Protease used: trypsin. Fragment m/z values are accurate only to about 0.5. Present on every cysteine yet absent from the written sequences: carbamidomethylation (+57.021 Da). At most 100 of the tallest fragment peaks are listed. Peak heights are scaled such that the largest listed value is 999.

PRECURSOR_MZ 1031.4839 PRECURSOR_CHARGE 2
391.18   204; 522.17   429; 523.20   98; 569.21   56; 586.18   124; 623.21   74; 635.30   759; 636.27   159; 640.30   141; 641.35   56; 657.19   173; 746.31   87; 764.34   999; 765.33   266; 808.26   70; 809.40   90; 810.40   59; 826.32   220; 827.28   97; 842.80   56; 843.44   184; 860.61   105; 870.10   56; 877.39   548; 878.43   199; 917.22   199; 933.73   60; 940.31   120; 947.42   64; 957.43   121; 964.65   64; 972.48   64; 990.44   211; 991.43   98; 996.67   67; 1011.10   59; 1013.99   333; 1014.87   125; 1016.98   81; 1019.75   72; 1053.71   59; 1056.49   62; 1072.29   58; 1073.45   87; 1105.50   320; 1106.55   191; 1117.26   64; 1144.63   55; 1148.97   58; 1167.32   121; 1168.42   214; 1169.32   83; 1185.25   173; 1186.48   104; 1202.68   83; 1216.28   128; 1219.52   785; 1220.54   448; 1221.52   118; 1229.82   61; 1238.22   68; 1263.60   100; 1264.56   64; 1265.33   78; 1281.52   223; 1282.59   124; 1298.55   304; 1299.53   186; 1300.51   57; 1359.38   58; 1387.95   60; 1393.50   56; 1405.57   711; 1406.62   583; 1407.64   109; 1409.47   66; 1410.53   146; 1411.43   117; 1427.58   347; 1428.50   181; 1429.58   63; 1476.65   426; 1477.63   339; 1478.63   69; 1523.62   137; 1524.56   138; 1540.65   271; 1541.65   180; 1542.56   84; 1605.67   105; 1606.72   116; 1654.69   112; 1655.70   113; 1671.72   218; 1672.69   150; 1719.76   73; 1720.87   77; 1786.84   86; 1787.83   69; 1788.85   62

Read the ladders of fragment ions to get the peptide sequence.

The precursor ion at m/z 1031.4839 carries charge 2+, so its neutral mass is 2060.953 Da.

y series, reading in from the C-terminus, initial value water plus a proton (19.018):
y(n) 391.18: +372.16 = maybe W + W
y(n) 522.17: +130.99 = M
y(n) 635.30: +113.13 = L/I
y(n) 764.34: +129.04 = E
y(n) 877.39: +113.05 = L/I
y(n) 990.44: +113.05 = L/I
y(n) 1105.50: +115.06 = D
y(n) 1219.52: +114.02 = N
y(n) 1405.57: +186.05 = W
y(n) 1476.65: +71.08 = A
y(n) 1605.67: +129.02 = E
y(n) 1719.76: +114.09 = N
Gap between the last y ion and the whole peptide (MH+): 342.20 = possibly R + W (order not shown)

b ladder as read from the N-terminus, with a proton (1.007) as the base:
b(n) 586.18: +585.17 = a gap (residues unknown)
b(n) 657.19: +71.01 = A
b(n) 843.44: +186.25 = W
b(n) 957.43: +113.99 = N
b(n) 1072.29: +114.86 = D
b(n) 1298.55: +226.26 = possibly E + P, or L/I + L/I (order not shown)
b(n) 1427.58: +129.03 = E
b(n) 1540.65: +113.07 = L/I
b(n) 1671.72: +131.07 = M
b(n) 1786.84: +115.12 = D
From the end of the b ladder to the whole peptide (MH+, less water): 257.11 = possibly A + W, or C(+57.02) + P, or E + K/Q, or R + T (order not shown)

Together the steps give [342.20 Da]NEAWNDLLELMD[257.11 Da], with each open stretch written as its mass. L = Leu or Ile.

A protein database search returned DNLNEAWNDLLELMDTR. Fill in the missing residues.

DNL accounts for the 342.20 gap (calc. 342.154).
TR accounts for the 257.11 gap (calc. 257.149).
The peptide's calculated mass is 2060.947 Da.

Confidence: confident
Fragment assignments: 391.18 = y3 +DTR; 522.17 = y4 +M; 635.30 = y5 +L; 764.34 = y6 +E; 877.39 = y7 +L; 990.44 = y8 +L; 1105.50 = y9 +D; 1219.52 = y10 +N; 1405.57 = y11 +W; 1476.65 = y12 +A; 1605.67 = y13 +E; 1719.76 = y14 +N; 860.61 = y14++; 586.18 = b5; 657.19 = b6 +A; 843.44 = b7 +W; 957.43 = b8 +N; 1072.29 = b9 +D; 1298.55 = b11 +LL; 1427.58 = b12 +E; 1540.65 = b13 +L; 1671.72 = b14 +M; 1786.84 = b15 +D; 746.31 = y6-H2O; 972.48 = y8-H2O; 569.21 = b5-NH3; 640.30 = b6-NH3; 826.32 = b7-NH3; 940.31 = b8-NH3; 1168.42 = b10-NH3; 1281.52 = b11-NH3; 1409.47 = b12-H2O; 1410.53 = b12-NH3; 1523.62 = b13-NH3; 1654.69 = b14-NH3; 523.20 = y4 M+1; 636.27 = y5 M+1; 641.35 = b6-NH3 M+1; 765.33 = y6 M+1; 827.28 = b7-NH3 M+1; 878.43 = y7 M+1; 991.43 = y8 M+1; 1106.55 = y9 M+1; 1169.32 = b10-NH3 M+1; 1220.54 = y10 M+1; 1282.59 = b11-NH3 M+1; 1299.53 = b11 M+1; 1406.62 = y11 M+1; 1411.43 = b12-NH3 M+1; 1428.50 = b12 M+1; 1477.63 = y12 M+1; 1524.56 = b13-NH3 M+1; 1541.65 = b13 M+1; 1606.72 = y13 M+1; 1655.70 = b14-NH3 M+1; 1672.69 = b14 M+1; 1720.87 = y14 M+1; 1787.83 = b15 M+1